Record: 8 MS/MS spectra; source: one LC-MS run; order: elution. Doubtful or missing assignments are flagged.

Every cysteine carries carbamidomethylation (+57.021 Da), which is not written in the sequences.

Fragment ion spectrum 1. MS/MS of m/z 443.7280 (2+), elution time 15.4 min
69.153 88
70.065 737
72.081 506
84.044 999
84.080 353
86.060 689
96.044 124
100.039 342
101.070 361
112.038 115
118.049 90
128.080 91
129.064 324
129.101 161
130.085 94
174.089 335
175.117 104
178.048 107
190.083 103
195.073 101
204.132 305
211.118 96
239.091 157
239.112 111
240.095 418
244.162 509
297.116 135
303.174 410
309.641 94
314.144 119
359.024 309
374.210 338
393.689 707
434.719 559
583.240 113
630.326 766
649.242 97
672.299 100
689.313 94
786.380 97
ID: QQGQAAGAR 0.99
Modifications: none; Chemical formula: C34H59N15O13
Annotation:
69.153 88 n/a
70.065 737 n/a
72.081 506 n/a
84.044 999 Imm-Q-NH3
84.080 353 n/a
86.060 689 n/a
96.044 124 n/a
100.039 342 n/a
101.070 361 a1
112.038 115 n/a
118.049 90 n/a
128.080 91 n/a
129.064 324 n/a
129.101 161 n/a
130.085 94 n/a
174.089 335 n/a
175.117 104 y1
178.048 107 n/a
190.083 103 n/a
195.073 101 n/a
204.132 305 n/a
211.118 96 n/a
239.091 157 n/a
239.112 111 b2-H2O
240.095 418 b2-NH3
244.162 509 n/a
297.116 135 b3-NH3
303.174 410 y3
309.641 94 n/a
314.144 119 b3
359.024 309 n/a
374.210 338 y4
393.689 707 n/a
434.719 559 precursor-H2O(2+)
583.240 113 n/a
630.326 766 y7
649.242 97 n/a
672.299 100 n/a
689.313 94 n/a
786.380 97 n/a

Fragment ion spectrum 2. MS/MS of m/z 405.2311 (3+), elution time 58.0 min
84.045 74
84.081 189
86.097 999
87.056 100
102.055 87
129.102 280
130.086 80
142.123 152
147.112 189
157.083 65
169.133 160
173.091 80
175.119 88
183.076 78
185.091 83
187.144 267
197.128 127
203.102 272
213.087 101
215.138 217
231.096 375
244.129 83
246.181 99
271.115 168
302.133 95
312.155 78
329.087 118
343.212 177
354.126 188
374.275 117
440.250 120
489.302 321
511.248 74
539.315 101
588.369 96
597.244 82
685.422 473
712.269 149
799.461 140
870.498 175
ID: LTEANPVDKVK 0.99
Modifications: none; Chemical formula: C53H92N14O18
Annotation:
84.045 74 Imm-E-H2O
84.081 189 Imm-K-NH3
86.097 999 Imm-L/I
87.056 100 Imm-N
102.055 87 Imm-E
129.102 280 y1-H2O
130.086 80 y1-NH3
142.123 152 n/a
147.112 189 y1
157.083 65 n/a
169.133 160 n/a
173.091 80 n/a
175.119 88 n/a
183.076 78 n/a
185.091 83 n/a
187.144 267 a2
197.128 127 b2-H2O
203.102 272 internal TE-CO
213.087 101 internal TE-H2O
215.138 217 b2
231.096 375 internal TE
244.129 83 internal DK
246.181 99 y2
271.115 168 n/a
302.133 95 internal TEA
312.155 78 internal PVD
329.087 118 n/a
343.212 177 y6(2+)
354.126 188 n/a
374.275 117 y3
440.250 120 internal PVDK
489.302 321 y4
511.248 74 b5-H2O
539.315 101 internal PVDKV
588.369 96 y5
597.244 82 n/a
685.422 473 y6
712.269 149 n/a
799.461 140 y7
870.498 175 y8

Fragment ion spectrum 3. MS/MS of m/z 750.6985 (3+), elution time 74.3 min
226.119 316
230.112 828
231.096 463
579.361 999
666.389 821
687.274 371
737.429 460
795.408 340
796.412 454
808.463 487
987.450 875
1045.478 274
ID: MSDPQQPAASEGATAAASPPPLR 0.60
Annotation:
226.119 316 internal PQ
230.112 828 internal AAS
231.096 463 n/a
579.361 999 y5
666.389 821 y6
687.274 371 b6
737.429 460 y7
795.408 340 n/a
796.412 454 n/a
808.463 487 y8
987.450 875 n/a
1045.478 274 n/a

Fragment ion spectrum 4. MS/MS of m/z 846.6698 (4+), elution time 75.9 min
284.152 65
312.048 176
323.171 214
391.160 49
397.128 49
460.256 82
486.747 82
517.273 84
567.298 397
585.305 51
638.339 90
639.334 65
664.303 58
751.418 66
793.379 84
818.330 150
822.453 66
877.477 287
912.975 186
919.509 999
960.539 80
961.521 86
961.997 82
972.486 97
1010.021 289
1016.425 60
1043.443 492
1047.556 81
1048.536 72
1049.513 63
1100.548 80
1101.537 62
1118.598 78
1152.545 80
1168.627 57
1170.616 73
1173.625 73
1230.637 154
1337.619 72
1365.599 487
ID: YSEATEHPGAPPQPPPPQQQQAQPALAPHSAR 0.90
Modifications: none; Chemical formula: C148H223N45O47
Annotation:
284.152 65 y5(2+)
312.048 176 n/a
323.171 214 internal PPQ
391.160 49 n/a
397.128 49 n/a
460.256 82 y9(2+)
486.747 82 n/a
517.273 84 internal PPQPP
567.298 397 y5
585.305 51 n/a
638.339 90 y6
639.334 65 n/a
664.303 58 n/a
751.418 66 y7
793.379 84 n/a
818.330 150 b7
822.453 66 y8
877.477 287 n/a
912.975 186 y17(2+)
919.509 999 y9
960.539 80 n/a
961.521 86 n/a
961.997 82 n/a
972.486 97 n/a
1010.021 289 y19(2+)
1016.425 60 n/a
1043.443 492 b10
1047.556 81 y10
1048.536 72 n/a
1049.513 63 n/a
1100.548 80 n/a
1101.537 62 n/a
1118.598 78 y11
1152.545 80 n/a
1168.627 57 n/a
1170.616 73 n/a
1173.625 73 n/a
1230.637 154 n/a
1337.619 72 n/a
1365.599 487 b13

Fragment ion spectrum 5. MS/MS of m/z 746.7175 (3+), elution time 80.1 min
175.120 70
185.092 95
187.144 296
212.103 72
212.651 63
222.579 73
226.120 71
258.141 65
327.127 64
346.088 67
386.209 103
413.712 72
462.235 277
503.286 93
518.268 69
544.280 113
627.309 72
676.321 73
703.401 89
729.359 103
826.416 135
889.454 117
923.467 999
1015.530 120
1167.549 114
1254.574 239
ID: TLDKVSLEETAQPPNAPQGSR 0.90
Modifications: none; Chemical formula: C94H156N28O35
Annotation:
175.120 70 y1
185.092 95 n/a
187.144 296 a2
212.103 72 internal PN
212.651 63 n/a
222.579 73 n/a
226.120 71 internal QP
258.141 65 n/a
327.127 64 n/a
346.088 67 n/a
386.209 103 n/a
413.712 72 y8(2+)
462.235 277 y9(2+)
503.286 93 n/a
518.268 69 n/a
544.280 113 y5
627.309 72 n/a
676.321 73 n/a
703.401 89 n/a
729.359 103 y7
826.416 135 y8
889.454 117 n/a
923.467 999 y9
1015.530 120 b9
1167.549 114 n/a
1254.574 239 n/a

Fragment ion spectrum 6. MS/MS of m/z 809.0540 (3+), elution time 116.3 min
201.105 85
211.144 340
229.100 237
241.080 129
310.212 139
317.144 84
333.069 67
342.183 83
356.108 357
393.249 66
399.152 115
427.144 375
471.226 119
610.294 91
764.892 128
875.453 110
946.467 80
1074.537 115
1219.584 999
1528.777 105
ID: [Gln->pyro-Glu]-QEDAPMIEPLVPEETKQSSGEK 0.60
Annotation:
201.105 85 internal PM-CO
211.144 340 internal PL
229.100 237 internal PM
241.080 129 b2
310.212 139 internal PLV
317.144 84 n/a
333.069 67 n/a
342.183 83 internal PMI
356.108 357 b3
393.249 66 n/a
399.152 115 a4
427.144 375 b4
471.226 119 internal PMIE
610.294 91 y11(2+)
764.892 128 y14(2+)
875.453 110 n/a
946.467 80 n/a
1074.537 115 n/a
1219.584 999 y11
1528.777 105 y14

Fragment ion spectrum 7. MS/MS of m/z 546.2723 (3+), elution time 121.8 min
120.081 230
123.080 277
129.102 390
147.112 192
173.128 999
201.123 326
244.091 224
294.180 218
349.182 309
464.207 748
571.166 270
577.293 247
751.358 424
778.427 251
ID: NESTLLDLSSIDSSR 0.90
Modifications: none; Chemical formula: C66H113N19O29
Annotation:
120.081 230 n/a
123.080 277 n/a
129.102 390 n/a
147.112 192 n/a
173.128 999 n/a
201.123 326 n/a
244.091 224 b2
294.180 218 n/a
349.182 309 y3
464.207 748 y4
571.166 270 n/a
577.293 247 y5
751.358 424 y7
778.427 251 n/a

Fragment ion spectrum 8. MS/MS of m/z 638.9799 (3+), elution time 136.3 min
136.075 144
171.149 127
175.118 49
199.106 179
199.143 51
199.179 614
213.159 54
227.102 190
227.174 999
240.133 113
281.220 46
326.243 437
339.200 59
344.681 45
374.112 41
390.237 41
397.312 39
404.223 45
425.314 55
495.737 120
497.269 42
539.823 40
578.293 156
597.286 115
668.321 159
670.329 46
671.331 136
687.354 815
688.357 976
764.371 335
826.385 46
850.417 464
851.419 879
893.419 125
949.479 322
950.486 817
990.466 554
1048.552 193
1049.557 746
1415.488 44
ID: ASPAAVEEAVPEWASCLK 0.90
Modifications: only the fixed ones; Chemical formula: C84H131N21O28S
Annotation:
136.075 144 n/a
171.149 127 n/a
175.118 49 n/a
199.106 179 n/a
199.143 51 n/a
199.179 614 n/a
213.159 54 n/a
227.102 190 n/a
227.174 999 n/a
240.133 113 n/a
281.220 46 n/a
326.243 437 n/a
339.200 59 n/a
344.681 45 n/a
374.112 41 n/a
390.237 41 n/a
397.312 39 n/a
404.223 45 n/a
425.314 55 n/a
495.737 120 y8(2+)
497.269 42 b6
539.823 40 n/a
578.293 156 y5
597.286 115 n/a
668.321 159 n/a
670.329 46 n/a
671.331 136 n/a
687.354 815 n/a
688.357 976 n/a
764.371 335 y6
826.385 46 b9
850.417 464 n/a
851.419 879 n/a
893.419 125 y7
949.479 322 n/a
950.486 817 n/a
990.466 554 y8
1048.552 193 n/a
1049.557 746 n/a
1415.488 44 n/a
Probable second peptide in the scan: LLVVYPWTQR/2 at m/z 637.87, with y1 175.118, b2 227.174, b3 326.243, y3 404.223, y5 687.354, y6 850.417, y7 949.479, y8 1048.552

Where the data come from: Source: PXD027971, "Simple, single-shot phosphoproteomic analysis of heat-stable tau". Organisms in this study: Macaca mulatta and Rattus norvegicus. Proteins were subjected to digestion with trypsin. The peptides were measured on Q Exactive.